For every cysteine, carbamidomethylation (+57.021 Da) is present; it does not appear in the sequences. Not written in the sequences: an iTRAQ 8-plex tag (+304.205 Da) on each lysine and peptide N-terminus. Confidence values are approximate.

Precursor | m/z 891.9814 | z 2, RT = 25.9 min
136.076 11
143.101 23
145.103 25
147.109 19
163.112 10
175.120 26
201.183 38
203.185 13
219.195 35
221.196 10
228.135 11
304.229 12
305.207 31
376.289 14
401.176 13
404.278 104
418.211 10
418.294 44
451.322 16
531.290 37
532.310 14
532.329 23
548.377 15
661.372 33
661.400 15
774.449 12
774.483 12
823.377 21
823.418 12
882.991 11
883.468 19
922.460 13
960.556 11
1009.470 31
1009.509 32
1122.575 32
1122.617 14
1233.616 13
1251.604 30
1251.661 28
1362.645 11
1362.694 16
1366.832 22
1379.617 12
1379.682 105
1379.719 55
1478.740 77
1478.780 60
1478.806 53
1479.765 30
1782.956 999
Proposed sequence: VQELSVYEINER, probability 99%
Mass error: +0.9 ppm
Share of listed intensity explained: 66%
Backbone bonds with an ion: 9 of 11
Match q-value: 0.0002
Observed mass: 1781.948 Da
Order not fixed by the main ion series: Y7-E8, N10-E11
Assignments: 175.120 (y1), 418.211 (y3), 531.290 (y4), 922.460 (y7), 1009.509 (y8), 1122.575 (y9), 1251.604 (y10), 1379.682 (y11), 404.278 (b1), 532.329 (b2), 661.372 (b3), 960.556 (b6), 401.176 (y3-NH3), 1233.616 (y10-H2O), 1362.645 (y11-NH3), 376.289 (a1), 882.991 (precursor-H2O++), 883.468 (precursor-NH3++), 1782.956 (precursor), 136.076 (imm Y)

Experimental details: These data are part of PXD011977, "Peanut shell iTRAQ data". The sample derives from Arachis hypogaea. Recorded for this sample: run type: fraction series; material: shell; extract: high-pH reversed-phase peptide fraction; itraq channels: mixed treatment conditions. The sample was digested using trypsin. The measurements were made on TripleTOF 5600.